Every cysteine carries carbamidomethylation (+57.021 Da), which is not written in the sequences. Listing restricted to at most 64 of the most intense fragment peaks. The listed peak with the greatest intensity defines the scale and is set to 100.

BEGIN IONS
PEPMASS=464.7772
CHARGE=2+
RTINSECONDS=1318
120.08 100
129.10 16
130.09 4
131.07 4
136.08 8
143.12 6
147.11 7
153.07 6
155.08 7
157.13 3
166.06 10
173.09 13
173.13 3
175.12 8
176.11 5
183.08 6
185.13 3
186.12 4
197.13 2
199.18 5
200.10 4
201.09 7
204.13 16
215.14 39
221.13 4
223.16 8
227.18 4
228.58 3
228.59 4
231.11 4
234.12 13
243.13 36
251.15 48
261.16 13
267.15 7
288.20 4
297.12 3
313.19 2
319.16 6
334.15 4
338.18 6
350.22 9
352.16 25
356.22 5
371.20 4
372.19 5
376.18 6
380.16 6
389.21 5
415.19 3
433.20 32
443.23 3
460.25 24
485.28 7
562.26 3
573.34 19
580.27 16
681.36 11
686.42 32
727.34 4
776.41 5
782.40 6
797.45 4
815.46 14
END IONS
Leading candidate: LELLAQNK
Confidence: 0.99
Formula: C41H73N11O13
Calculated mass: 927.5389 Da
Mass error: +1.0 ppm
Backbone bonds with an ion: 7 of 7
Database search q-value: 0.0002
Source protein: Centriole and centriolar satellite protein OFD1 (OFD1, O75665)
Protein's organism: Homo sapiens
Measured neutral mass: 927.540 Da
Annotation: 147.11: y1+, 261.16: y2+, 389.21: y3+, 460.25: y4+, 573.34: y5+, 686.42: y6+, 815.46: y7+, 243.13: b2+, 356.22: b3+, 129.10: y1-H2O+, 130.09: y1-NH3+, 371.20: y3-H2O+, 372.19: y3-NH3+, 443.23: y4-NH3+, 797.45: y7-H2O+, 215.14: a2+, 313.19: int(LAQ)

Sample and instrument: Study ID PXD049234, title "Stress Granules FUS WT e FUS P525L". The origin of the sample is Homo sapiens. The study characterises the protein content of stress granules in a neural human cell model carrying wild-type FUS or the ALS-linked FUS P525L mutant. Stress granules induced by arsenite were immunoprecipitated through GFP-tagged G3BP1, with beads-only controls, in triplicate. Conditions of this sample: material: stress granule immunoprecipitate; genotype: FUS P525L; treatment: anti-GFP pull-down (GFP-G3BP1); stress: sodium arsenite 0.5 mM. Proteolysis was carried out with trypsin. Fragmentation by HCD; spectra measured on Orbitrap Exploris 480.